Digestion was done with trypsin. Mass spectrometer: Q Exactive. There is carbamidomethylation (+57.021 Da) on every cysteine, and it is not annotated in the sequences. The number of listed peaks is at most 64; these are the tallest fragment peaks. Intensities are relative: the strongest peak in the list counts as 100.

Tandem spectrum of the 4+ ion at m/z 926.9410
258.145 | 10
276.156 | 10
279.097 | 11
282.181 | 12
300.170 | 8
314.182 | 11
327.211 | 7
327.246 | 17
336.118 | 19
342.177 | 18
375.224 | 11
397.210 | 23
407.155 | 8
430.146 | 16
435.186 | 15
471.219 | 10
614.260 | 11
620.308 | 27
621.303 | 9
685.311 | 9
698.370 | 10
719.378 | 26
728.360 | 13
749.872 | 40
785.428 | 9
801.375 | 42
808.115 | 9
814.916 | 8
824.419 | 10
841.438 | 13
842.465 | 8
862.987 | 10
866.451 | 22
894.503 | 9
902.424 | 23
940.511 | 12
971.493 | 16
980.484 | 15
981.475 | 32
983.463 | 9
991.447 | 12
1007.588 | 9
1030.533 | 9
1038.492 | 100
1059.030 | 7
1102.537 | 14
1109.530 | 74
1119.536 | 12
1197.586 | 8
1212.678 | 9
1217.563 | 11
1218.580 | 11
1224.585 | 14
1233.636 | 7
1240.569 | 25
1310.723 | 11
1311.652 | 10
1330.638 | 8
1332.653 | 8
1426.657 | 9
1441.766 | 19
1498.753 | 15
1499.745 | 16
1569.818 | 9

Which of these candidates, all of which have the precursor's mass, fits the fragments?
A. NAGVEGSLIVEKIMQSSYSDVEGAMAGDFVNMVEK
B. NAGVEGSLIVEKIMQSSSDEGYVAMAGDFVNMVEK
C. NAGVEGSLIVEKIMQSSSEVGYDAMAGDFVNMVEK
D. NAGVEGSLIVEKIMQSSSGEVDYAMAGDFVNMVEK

Choose C, NAGVEGSLIVEKIMQSSSEVGYDAMAGDFVNMVEK.

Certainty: 99%
What each peak is: y2-H2O 258.145; y2 276.156; internal YD 279.097; a4 314.182; internal GYD 336.118; b4 342.177; y3 375.224; internal GYDA 407.155; internal VGYD 435.186; b5 471.219; y5 620.308; y6 719.378; b8 728.360; b15^2 785.428; b9-NH3 824.419; b9 841.438; y7 866.451; b10 940.511; b19-H2O^2 971.493; b19^2 980.484; y8 981.475; y9 1038.492; y10 1109.530; b23^2 1197.586; b24-NH3^2 1224.585; y11 1240.569; b13 1310.723; y13 1426.657; b14 1441.766; b15 1569.818